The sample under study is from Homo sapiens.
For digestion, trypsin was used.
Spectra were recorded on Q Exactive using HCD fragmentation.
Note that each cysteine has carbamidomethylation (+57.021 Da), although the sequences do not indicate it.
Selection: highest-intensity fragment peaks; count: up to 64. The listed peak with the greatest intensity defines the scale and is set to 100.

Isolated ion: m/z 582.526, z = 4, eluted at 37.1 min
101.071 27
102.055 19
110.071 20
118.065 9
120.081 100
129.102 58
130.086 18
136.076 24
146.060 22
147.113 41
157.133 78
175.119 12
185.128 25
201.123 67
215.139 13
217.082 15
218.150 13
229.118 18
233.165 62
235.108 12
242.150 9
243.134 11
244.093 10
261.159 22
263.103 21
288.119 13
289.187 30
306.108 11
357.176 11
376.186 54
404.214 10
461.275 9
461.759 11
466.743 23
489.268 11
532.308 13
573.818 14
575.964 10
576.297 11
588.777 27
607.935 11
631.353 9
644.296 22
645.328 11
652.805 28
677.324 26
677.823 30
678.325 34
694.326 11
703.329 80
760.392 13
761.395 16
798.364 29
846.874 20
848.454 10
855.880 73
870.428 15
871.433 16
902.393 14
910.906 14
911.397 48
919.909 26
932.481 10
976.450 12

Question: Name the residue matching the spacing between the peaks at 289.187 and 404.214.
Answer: The gap comes to 115.027. The residue that fits is aspartate (D), residue mass 115.027.

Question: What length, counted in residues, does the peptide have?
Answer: Residue count: 19.

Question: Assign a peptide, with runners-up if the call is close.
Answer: IFDLQDW[+3.9949]TQEDERDKDAAK, probability 0.90

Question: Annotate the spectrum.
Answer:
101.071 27 imm. Q
102.055 19 imm. E
110.071 20 unknown
118.065 9 unknown
120.081 100 imm. F
129.102 58 y1-H2O
130.086 18 y1-NH3
136.076 24 unknown
146.060 22 unknown
147.113 41 y1
157.133 78 unknown
175.119 12 unknown
185.128 25 unknown
201.123 67 y2-NH3
215.139 13 unknown
217.082 15 unknown
218.150 13 y2
229.118 18 int DL
233.165 62 a2
235.108 12 int FD-CO
242.150 9 int LQ
243.134 11 unknown
244.093 10 int QD
261.159 22 b2
263.103 21 int FD
288.119 13 unknown
289.187 30 y3
306.108 11 int DW[+3.9949]
357.176 11 int DLQ
376.186 54 b3
404.214 10 y4
461.275 9 a4
461.759 11 unknown
466.743 23 y8(2+)
489.268 11 b4
532.308 13 y5
573.818 14 unknown
575.964 10 unknown
576.297 11 unknown
588.777 27 y10(2+)
607.935 11 unknown
631.353 9 unknown
644.296 22 y11-NH3(2+)
645.328 11 unknown
652.805 28 y11(2+)
677.324 26 unknown
677.823 30 unknown
678.325 34 unknown
694.326 11 y12-H2O(2+)
703.329 80 y12(2+)
760.392 13 unknown
761.395 16 unknown
798.364 29 y13(2+)
846.874 20 y14-H2O(2+)
848.454 10 unknown
855.880 73 y14(2+)
870.428 15 unknown
871.433 16 unknown
902.393 14 unknown
910.906 14 y15-H2O(2+)
911.397 48 y15-NH3(2+)
919.909 26 y15(2+)
932.481 10 y8
976.450 12 y16(2+)

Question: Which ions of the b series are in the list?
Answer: b2, b3 and b4.